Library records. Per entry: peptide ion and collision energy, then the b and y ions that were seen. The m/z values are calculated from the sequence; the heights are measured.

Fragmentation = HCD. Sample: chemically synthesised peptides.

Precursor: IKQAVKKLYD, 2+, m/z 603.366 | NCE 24
242.1863	42	b2
297.1081	26	y2
370.2449	19	b3
398.7738	1	b7++
410.1922	4	y3
441.2820	4	b4
455.3158	11	b8++
482.7767	29	y8++
536.8475	100	b9++
538.2871	11	y4
540.3504	10	b5
546.8242	54	y9++
666.3821	15	y5
668.4454	7	b6
765.4505	10	y6
796.5403	5	b7
836.4876	18	y7
909.6244	10	b8
964.5462	29	y8

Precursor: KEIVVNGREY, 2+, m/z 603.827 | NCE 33
182.0812	11	y1
258.1448	14	b2
342.2080	3	b6++
371.2289	19	b3
448.7693	1	b8++
467.2249	3	y3
470.2973	12	b4
513.2905	2	b9++
524.2463	10	y4
569.3657	5	b5
638.2892	38	y5
737.3577	79	y6
836.4261	86	y7
949.5101	100	y8
1078.5527	69	y9

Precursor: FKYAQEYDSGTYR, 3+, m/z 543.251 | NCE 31
175.1190	12	y1
220.1186	2	y3++
276.1707	21	b2
292.1454	3	y5++
319.6685	4	b5++
338.1823	13	y2
349.6588	1	y6++
384.1898	7	b6++
431.1905	4	y7++
439.2299	25	y3
496.2514	59	y4
510.2711	7	b4
523.2349	2	b8++
583.2834	100	y5
638.3297	8	b5
698.3104	88	y6
740.8388	3	y12++
767.3723	23	b6
861.3737	21	y7
930.4356	2	b7
990.4163	7	y8
1045.4625	3	b8

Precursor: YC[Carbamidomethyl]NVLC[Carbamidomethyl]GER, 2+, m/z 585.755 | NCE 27
175.1190	5	y1
304.1616	1	y2
324.1013	51	b2
361.1830	15	y3
438.1442	19	b3
504.2235	18	y8++
521.2137	34	y4
537.2126	15	b4
634.2977	68	y5
650.2966	3	b5
733.3661	24	y6
810.3273	1	b6
847.4091	100	y7
1007.4397	15	y8

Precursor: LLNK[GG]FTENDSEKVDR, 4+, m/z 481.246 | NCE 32
175.1190	37	y1
227.1754	36	b2
259.1583	5	y4++
290.1459	13	y2
292.1818	3	b4++
341.2183	7	b3
367.1956	27	y6++
389.2143	33	y3
424.7090	12	y7++
480.7611	4	b7++
481.7305	47	y8++
517.3093	31	y4
527.9216	14	y12+++
546.2518	41	y9++
565.9359	11	y13+++
583.3562	9	b4
596.7756	100	y10++
603.6306	6	y14+++
646.3519	18	y5
670.3099	83	y11++
733.3839	32	y6
791.3788	8	y12++
848.4108	30	y7
962.4537	35	y8
1091.4963	14	y9
1192.5441	7	y10

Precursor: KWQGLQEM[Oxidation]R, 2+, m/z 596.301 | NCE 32
175.1190	20	y1
315.1815	30	b2
322.1544	30	y2
439.2134	3	y7++
443.2401	27	b3
451.1969	11	y3
500.2616	9	b4
532.2531	12	y8++
579.2555	26	y4
613.3456	8	b5
692.3396	9	y5
741.4042	5	b6
749.3610	92	y6
870.4468	12	b7
877.4196	100	y7
1063.4989	58	y8

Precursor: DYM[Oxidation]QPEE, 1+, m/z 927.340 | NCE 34
277.1030	14	y2
279.0975	17	b2
374.1558	100	y3
426.1329	73	b3
502.2144	6	y4
554.1915	6	b4
649.2498	2	y5

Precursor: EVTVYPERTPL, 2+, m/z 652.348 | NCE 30
132.1019	3	y1
229.1183	14	b2
229.1547	11	y2
330.1660	17	b3
330.2024	2	y3
356.7030	10	y6++
429.2344	9	b4
438.2347	12	y7++
486.3035	4	y4
615.3461	2	y5
712.3988	100	y6
875.4622	72	y7
974.5306	17	y8
1075.5782	22	y9

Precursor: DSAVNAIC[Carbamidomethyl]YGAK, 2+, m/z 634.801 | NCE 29
147.1128	4	y1
203.0663	9	b2
218.1499	2	y2
274.1034	43	b3
275.1714	8	y3
373.1718	11	b4
438.2347	12	y4
448.7184	1	y8++
558.2518	8	b6
598.2654	35	y5
711.3494	34	y6
782.3865	32	y7
896.4294	100	y8
995.4979	27	y9
1066.5350	7	y10

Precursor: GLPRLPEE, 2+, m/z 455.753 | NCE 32
148.0604	19	y1
171.1128	8	b2
268.1656	2	b3
370.7005	10	y6++
374.1558	8	y3
424.2667	4	b4
537.3508	5	b5
643.3409	4	y5
740.3937	100	y6
763.4461	5	b7

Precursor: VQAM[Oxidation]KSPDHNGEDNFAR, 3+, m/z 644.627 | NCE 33
175.1190	24	y1
228.1343	94	b2
246.1561	4	y2
299.1714	28	b3
446.2068	3	b4
505.7398	4	b9++
507.2674	52	y4
530.2338	37	y9++
562.7613	11	b10++
587.7473	7	y10++
622.2944	25	y5
636.2736	49	y11++
661.3338	4	b6
679.7896	64	y12++
713.3068	3	b13++
743.8371	49	y13++
751.3369	10	y6
770.3282	3	b14++
808.3584	92	y7
817.3548	22	y14++
843.8625	17	b15++
852.8734	100	y15++
873.4135	9	b8
916.9026	4	y16++
922.4013	78	y8
1059.4602	29	y9
1271.5399	42	y11
1358.5720	14	y12

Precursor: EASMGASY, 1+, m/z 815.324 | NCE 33
182.0812	26	y1
201.0870	40	b2
269.1132	90	y2
288.1190	100	b3
340.1503	10	y3
397.1718	11	y4
419.1595	5	b4
476.1810	26	b5
528.2123	16	y5
547.2181	19	b6
615.2443	5	y6

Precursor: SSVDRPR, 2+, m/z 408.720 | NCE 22
175.0713	64	b2
175.1190	64	y1
272.1717	79	y2
274.1397	14	b3
321.6877	36	y5++
365.2037	43	y6++
389.1667	71	b4
428.2728	100	y3
543.2997	36	y4
545.2678	64	b5
642.3206	29	b6